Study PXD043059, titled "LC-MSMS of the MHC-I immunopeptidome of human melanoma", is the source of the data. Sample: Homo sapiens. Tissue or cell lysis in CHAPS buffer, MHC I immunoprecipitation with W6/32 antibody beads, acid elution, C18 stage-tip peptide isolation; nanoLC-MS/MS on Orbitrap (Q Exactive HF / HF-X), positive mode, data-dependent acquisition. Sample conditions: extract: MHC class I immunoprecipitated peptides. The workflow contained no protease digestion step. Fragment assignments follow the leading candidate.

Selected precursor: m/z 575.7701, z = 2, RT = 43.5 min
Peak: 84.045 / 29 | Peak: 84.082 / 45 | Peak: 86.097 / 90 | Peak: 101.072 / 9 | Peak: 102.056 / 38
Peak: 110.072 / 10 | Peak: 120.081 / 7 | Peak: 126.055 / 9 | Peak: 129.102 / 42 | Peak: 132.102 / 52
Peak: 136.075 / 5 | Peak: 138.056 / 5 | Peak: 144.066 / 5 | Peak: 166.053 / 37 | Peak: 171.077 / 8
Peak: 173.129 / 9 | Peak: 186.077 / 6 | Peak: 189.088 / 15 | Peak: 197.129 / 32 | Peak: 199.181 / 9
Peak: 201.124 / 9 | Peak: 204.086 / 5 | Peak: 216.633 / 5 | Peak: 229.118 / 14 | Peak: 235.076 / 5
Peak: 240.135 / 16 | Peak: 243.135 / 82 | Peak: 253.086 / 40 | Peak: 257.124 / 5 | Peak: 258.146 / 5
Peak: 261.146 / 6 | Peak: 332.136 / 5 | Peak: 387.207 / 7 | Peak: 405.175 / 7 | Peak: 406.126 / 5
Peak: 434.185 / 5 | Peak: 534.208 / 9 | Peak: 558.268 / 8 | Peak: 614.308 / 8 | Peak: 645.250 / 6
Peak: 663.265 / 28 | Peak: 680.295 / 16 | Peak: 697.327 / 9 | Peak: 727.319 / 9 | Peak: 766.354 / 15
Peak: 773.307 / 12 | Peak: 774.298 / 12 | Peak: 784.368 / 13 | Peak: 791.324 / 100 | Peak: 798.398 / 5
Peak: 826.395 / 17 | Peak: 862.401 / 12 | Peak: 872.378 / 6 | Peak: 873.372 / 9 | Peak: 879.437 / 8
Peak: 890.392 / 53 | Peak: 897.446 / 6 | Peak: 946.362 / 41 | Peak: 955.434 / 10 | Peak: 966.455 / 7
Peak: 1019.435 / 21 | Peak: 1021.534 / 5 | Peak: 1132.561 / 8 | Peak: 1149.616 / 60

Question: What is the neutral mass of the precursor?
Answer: M = (m/z − 1.00728) × 2 = 1149.526 Da.

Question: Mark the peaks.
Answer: 132.102 = y1 +I | 261.146 = y2 +E | 258.146 = b2 +KE | 663.265 = b5 +M[Oxidation]EE | 332.136 = b5(2+) | 791.324 = b6 +Q | 890.392 = b7 +V | 1019.435 = b8 +E | 243.135 = y2-H2O | 240.135 = b2-H2O | 645.250 = b5-H2O | 773.307 = b6-H2O | 774.298 = b6-NH3 | 826.395 = b7-CH4SO | 872.378 = b7-H2O | 873.372 = b7-NH3 | 955.434 = b8-CH4SO | 862.401 = a7 | 201.124 = int VE-CO | 229.118 = int VE | 406.126 = int EM[Oxidation]E | 84.045 = immonium E-H2O | 84.082 = immonium K-NH3 | 86.097 = immonium L/I | 101.072 = immonium Q | 102.056 = immonium E

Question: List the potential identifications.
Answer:
1. KEM[Oxidation]EEQVEI (prob. 99%)

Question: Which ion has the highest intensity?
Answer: The peak at m/z 791.324 is assigned to b6, which represents the first 6 residues (KEMEEQ), charge 1+.